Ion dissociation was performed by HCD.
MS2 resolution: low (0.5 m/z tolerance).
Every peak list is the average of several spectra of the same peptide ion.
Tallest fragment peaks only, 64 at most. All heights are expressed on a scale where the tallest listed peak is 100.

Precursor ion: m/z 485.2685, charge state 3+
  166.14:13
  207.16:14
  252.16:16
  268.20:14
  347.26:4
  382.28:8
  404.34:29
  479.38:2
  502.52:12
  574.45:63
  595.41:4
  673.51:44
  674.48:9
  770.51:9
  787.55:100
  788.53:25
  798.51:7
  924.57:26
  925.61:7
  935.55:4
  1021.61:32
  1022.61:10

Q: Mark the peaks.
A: 347.26: y3 +ATR; 404.34: y4 +G; 574.45: y6 +GL; 673.51: y7 +V; 787.55: y8 +N; 924.57: y9 +H; 1021.61: y10 +P; 770.51: y8-NH3; 502.52: y10-H2O 2+; 268.20: b3-H2O; 382.28: b7-H2O 2+; 479.38: precursor-H2O 3+; 674.48: y7 isotope; 788.53: y8 isotope; 925.61: y9 isotope; 1022.61: y10 isotope

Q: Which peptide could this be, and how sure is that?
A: ATIFPHNVGLGATR (confidence 99%)

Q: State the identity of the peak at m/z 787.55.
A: Identity of m/z 787.55: y8 - the last 8 residues (NVGLGATR), charge 1+.

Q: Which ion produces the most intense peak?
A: The signal at m/z 787.55 is annotated y8: the last 8 residues (NVGLGATR), charge 1+.